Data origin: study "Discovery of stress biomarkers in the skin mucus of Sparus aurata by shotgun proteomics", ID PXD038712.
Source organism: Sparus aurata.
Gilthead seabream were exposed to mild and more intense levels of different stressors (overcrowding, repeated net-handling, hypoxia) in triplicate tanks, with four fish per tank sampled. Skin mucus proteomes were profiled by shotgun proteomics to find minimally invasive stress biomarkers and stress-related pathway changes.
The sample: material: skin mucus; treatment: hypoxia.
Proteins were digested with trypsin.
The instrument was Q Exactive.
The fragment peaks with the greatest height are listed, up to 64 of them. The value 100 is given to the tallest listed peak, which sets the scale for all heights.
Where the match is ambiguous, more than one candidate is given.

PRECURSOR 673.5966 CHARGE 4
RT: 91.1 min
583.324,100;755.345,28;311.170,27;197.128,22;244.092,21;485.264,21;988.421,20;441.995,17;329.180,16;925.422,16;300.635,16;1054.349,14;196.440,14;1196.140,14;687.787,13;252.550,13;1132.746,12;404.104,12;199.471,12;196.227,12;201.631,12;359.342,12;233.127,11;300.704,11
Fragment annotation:
y3^2+: 201.631
y9^2+: 485.264
y11^2+: 583.324
b6: 755.345
Rank 1: FNDQHIPDSPYLVPVVAPANDARR
Reliability: tentative, 60%